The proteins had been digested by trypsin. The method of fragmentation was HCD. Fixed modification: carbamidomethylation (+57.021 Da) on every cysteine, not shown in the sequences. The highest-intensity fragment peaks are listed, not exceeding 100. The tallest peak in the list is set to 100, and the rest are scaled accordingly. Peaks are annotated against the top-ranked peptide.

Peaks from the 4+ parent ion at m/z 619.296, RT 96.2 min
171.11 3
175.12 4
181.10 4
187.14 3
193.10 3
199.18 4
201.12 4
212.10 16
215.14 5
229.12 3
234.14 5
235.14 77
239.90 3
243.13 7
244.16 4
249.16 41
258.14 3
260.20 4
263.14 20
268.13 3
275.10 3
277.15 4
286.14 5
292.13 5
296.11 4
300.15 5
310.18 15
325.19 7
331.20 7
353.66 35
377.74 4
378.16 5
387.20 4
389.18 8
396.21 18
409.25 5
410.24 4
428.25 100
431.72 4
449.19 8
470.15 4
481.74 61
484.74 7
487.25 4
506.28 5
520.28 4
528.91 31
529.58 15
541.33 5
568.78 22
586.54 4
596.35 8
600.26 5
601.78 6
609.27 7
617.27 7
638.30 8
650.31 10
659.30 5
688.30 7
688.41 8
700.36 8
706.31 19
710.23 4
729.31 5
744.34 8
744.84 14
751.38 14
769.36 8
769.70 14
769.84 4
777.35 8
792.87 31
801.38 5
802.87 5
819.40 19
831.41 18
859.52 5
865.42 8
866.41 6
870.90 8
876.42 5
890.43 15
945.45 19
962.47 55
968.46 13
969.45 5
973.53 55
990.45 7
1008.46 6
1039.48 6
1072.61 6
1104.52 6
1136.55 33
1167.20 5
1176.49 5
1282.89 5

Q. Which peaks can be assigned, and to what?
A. 310.18 y2, 409.25 y3, 700.36 y5, 831.41 y6, 968.46 y7, 484.74 y7^2+, 1136.55 y9, 568.78 y9^2+, 650.31 y10^2+, 744.34 y12^2+, 792.87 y13^2+, 528.91 y13^3+, 769.36 y20^3+, 777.35 b8, 389.18 b8^2+, 890.43 b9, 969.45 b18^2+, 520.28 y4-17, 744.84 b15-18^2+, 286.14 internal GDL, 300.15 internal GLE, 449.19 internal PGMY, 600.26 internal PAHMY, 617.27 internal PGMYPA, 769.70 y20^3+ 13C

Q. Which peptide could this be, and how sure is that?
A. APGLEHGDLPGMYPAHMYQVYK
Chance of being right: 99%
Runners-up: none in contention